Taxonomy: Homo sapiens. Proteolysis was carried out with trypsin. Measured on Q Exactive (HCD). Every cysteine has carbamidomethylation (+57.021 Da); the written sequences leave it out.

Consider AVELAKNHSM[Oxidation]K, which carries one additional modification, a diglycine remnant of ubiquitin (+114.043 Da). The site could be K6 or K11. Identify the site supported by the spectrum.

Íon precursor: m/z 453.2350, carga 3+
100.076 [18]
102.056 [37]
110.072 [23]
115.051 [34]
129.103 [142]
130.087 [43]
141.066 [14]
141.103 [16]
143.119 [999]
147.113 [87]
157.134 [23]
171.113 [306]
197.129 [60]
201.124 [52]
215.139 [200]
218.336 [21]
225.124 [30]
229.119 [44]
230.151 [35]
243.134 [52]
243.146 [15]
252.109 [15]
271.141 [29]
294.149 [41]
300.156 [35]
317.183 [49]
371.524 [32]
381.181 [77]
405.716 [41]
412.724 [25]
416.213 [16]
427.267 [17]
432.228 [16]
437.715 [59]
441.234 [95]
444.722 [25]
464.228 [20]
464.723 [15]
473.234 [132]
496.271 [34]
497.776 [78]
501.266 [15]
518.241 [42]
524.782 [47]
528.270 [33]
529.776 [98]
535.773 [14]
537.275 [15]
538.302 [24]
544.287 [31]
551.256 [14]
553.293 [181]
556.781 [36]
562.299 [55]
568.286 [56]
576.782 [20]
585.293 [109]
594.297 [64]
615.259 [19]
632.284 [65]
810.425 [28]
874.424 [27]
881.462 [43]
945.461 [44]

K6 is the modified position, so the peptide reads AVELAK[GG]NHSM[Oxidation]K. K6 fits y1 at 147.113, y3 at 381.181 and y4 at 518.241; the alternative, K11, fails to.

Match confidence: high
Peak identities:
- 147.11: y1
- 294.15: y2
- 381.18: y3
- 518.24: y4
- 632.28: y5
- 874.42: y6
- 437.72: y6(2+)
- 945.46: y7
- 473.23: y7(2+)
- 529.78: y8(2+)
- 594.30: y9(2+)
- 171.11: b2
- 300.16: b3
- 129.10: y1-18
- 130.09: y1-17
- 230.15: y2-64
- 317.18: y3-64
- 568.29: y5-64
- 615.26: y5-17
- 810.43: y6-64
- 405.72: y6-64(2+)
- 881.46: y7-64
- 441.23: y7-64(2+)
- 464.23: y7-18(2+)
- 464.72: y7-17(2+)
- 497.78: y8-64(2+)
- 562.30: y9-64(2+)
- 585.29: y9-18(2+)
- 143.12: a2
- 201.12: int VE-28
- 215.14: int EL-28
- 225.12: int EL-18
- 229.12: int VE
- 243.13: int EL
- 252.11: int NH
- 427.27: int LAK[GG]
- 102.06: imm(E)
- 110.07: imm(H)